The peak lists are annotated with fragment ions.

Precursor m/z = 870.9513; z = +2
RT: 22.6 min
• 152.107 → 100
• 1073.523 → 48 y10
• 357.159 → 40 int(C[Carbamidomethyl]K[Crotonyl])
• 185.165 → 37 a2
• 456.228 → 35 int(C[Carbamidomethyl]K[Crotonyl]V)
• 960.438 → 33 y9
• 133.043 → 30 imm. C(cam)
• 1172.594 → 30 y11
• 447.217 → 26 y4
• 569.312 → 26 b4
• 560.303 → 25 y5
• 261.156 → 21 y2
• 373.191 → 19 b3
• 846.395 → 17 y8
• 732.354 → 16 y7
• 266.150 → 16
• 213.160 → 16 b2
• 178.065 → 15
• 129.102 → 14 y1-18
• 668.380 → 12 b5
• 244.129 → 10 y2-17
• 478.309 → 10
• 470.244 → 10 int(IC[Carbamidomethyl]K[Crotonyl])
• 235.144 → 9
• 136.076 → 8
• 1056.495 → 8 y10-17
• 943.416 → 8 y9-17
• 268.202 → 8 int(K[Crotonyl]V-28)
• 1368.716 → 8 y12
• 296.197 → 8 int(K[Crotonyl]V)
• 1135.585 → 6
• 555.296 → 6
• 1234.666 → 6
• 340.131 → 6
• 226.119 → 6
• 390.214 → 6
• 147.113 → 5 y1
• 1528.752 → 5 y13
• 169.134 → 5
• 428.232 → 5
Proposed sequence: VIC[Carbamidomethyl]K[Crotonyl]VLNNGDLGENK
Confidence in the match: 0.99
PTMs: carbamidomethylation on C3 and crotonylation on K4
Molecular formula: C74H125N21O25S
Precursor mass error: +0.2 ppm
Cleavages seen: 11 of 14
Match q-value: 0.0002
Protein: Pyruvate kinase I (pykF, P0AD62)
Location: 142-156
Observed mass: 1739.888 Da

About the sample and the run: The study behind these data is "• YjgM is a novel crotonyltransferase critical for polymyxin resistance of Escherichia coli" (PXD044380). Source organism: Escherichia coli. Sample conditions: material: whole-cell protein; genotype: wild type; extract: crotonyl-lysine peptide enrichment. enzyme=trypsin. The measurements used Q Exactive as the mass spectrometer and HCD for fragmentation.